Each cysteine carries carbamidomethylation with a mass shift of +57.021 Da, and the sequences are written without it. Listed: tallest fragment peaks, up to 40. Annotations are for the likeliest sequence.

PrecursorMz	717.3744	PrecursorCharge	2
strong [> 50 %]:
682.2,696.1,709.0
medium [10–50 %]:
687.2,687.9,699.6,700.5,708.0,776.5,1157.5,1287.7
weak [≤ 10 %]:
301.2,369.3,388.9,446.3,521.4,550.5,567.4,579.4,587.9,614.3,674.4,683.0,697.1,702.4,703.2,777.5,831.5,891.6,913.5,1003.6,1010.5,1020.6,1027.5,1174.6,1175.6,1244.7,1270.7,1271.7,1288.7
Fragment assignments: 521.4 -> y4 | 776.5 -> y6 | 388.9 -> y6++ | 891.6 -> y7 | 446.3 -> y7++ | 1020.6 -> y8 | 567.4 -> y9++ | 301.2 -> b2 | 913.5 -> b7 | 1027.5 -> b8 | 1174.6 -> b9 | 587.9 -> b9++ | 1287.7 -> b10 | 1003.6 -> y8-NH3 | 1244.7 -> y10-H2O | 1010.5 -> b8-NH3 | 1157.5 -> b9-NH3 | 1270.7 -> b10-NH3 | 777.5 -> y6 13C | 1175.6 -> b9 13C | 1271.7 -> b10-NH3 13C | 1288.7 -> b10 13C
Matches:
* [Carbamyl]-QEIEDRVNFLK - probable
Modifications: carbamylation on the N-terminus
Formula: C62H100N18O21
Monoisotopic mass: 1432.7310 Da
Error: +2.2 ppm
Explained intensity: 28%
Protein match: NH(3)-dependent NAD(+) synthetase (nadE, P08164)
Species: Bacillus subtilis
Order taken from the database: Q1-E2, R6-V7

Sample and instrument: Species: Bacillus subtilis subsp. subtilis str. 168. Sample details: strain: 168 trp+; material: cells; extract: Lys-C digest; method: LTQ Orbitrap Elite, CID. Acquired with CID fragmentation. Fragment tolerance: 0.5 m/z.